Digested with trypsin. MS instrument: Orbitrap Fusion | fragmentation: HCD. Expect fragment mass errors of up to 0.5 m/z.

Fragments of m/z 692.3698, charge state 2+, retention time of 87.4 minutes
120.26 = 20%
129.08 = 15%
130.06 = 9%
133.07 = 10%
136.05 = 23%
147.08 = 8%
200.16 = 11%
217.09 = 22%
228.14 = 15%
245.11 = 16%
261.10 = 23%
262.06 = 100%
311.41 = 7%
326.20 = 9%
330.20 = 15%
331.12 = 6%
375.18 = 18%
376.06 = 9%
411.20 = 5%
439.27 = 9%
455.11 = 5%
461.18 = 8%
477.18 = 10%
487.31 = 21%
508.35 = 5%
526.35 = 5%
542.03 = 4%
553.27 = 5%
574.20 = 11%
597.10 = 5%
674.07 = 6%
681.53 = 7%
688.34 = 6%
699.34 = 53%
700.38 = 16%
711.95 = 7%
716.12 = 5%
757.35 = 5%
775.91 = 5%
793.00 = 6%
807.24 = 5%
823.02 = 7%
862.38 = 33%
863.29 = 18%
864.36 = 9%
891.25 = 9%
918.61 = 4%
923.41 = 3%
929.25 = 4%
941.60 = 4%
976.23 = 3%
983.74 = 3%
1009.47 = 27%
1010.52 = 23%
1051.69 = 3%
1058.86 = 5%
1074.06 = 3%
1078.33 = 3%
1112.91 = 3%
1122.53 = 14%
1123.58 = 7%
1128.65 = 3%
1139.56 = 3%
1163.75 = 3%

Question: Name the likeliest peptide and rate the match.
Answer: FNIFYPDLINK (very strong, 99%)

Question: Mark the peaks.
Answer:
* 129.08 = y1-18
* 136.05 = immonium Y
* 147.08 = y1
* 245.11 = b2-17
* 261.10 = y2
* 262.06 = b2
* 375.18 = b3
* 487.31 = y4
* 699.34 = y6
* 700.38 = y6 isotope
* 862.38 = y7
* 863.29 = y7 isotope
* 1009.47 = y8
* 1122.53 = y9

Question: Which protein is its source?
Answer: Splicing factor Cactin (cactin.L, A0A1L8HW42), residues 709 to 719.

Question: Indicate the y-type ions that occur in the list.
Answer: y1, y2, y4, y6, y7, y8 and y9.